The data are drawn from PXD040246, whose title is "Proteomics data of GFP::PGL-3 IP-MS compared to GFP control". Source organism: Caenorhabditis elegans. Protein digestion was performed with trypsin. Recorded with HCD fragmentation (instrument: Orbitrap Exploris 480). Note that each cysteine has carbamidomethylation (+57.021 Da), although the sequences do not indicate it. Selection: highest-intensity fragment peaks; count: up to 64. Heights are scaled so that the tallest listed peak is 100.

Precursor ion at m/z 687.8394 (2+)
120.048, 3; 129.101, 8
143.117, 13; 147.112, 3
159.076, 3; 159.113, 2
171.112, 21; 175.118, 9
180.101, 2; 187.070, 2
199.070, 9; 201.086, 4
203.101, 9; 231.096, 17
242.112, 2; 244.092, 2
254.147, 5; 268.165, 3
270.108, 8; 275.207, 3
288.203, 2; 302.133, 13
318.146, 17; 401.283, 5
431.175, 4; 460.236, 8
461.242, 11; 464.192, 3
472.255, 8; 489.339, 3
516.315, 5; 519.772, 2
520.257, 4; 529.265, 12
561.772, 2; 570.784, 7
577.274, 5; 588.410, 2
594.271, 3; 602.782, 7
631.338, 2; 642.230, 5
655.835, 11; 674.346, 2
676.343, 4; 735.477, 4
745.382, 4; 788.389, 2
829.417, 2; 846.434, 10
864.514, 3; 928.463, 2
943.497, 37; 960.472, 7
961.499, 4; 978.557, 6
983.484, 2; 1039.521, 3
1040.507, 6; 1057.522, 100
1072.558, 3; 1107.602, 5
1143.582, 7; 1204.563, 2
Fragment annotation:
y1 175.12
y2 288.20
y3 401.28
y4 516.32
y5 631.34
y6 745.38
y7 846.43
y8 960.47
y9 1057.52
y9(2+) 529.27
y10 1204.56
y10(2+) 602.78
b2 171.11
b3 318.15
y9-H2O 1039.52
y9-H2O(2+) 520.26
y10-CH4SO(2+) 570.78
y10-NH3(2+) 594.27
b3-CH4SO 254.15
a2 143.12
parent-CH4SO(2+) 655.84
ID: GLM(+15.99)PNTNDDLLR
Probability: 0.99
Formula: C56H95N17O21S | Error: +2.4 ppm | Intensity explained: 51% | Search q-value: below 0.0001 | Species: Caenorhabditis elegans | Precursor neutral mass: 1373.664 Da | Order not fixed by the main ion series: G1-L2